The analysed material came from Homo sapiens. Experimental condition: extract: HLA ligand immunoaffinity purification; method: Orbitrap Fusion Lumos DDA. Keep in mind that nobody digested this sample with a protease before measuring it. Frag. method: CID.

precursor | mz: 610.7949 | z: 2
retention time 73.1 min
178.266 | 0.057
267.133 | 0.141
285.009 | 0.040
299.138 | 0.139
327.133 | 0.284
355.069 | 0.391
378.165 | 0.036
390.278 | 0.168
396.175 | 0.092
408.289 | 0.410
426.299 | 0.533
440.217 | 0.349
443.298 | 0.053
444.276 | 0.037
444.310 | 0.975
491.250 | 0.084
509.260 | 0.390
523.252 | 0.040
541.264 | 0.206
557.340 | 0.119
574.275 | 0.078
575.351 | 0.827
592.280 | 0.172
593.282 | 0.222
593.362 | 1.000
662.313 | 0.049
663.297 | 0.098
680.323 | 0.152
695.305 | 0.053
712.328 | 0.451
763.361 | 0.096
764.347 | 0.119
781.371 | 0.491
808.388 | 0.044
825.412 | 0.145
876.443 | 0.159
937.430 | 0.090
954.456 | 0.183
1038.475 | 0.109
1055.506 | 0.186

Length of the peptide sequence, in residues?
Number of residues: 10.

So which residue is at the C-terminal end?
Phenylalanine, written F.

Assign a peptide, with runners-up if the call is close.
YYITGNLETF 0.99

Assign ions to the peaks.
y2 267.133; y3 396.175; y4 509.260; y6 680.323; y7 781.371; b2 327.133; b3 440.217; b4 541.264; b6 712.328; b7 825.412; b8 954.456; b9 1055.506; y3-H2O 378.165; y4-H2O 491.250; y6-H2O 662.313; y6-NH3 663.297; y7-H2O 763.361; y7-NH3 764.347; y8-H2O 876.443; b4-H2O 523.252; b6-NH3 695.305; b7-NH3 808.388; b8-NH3 937.430; b9-NH3 1038.475; a2 299.138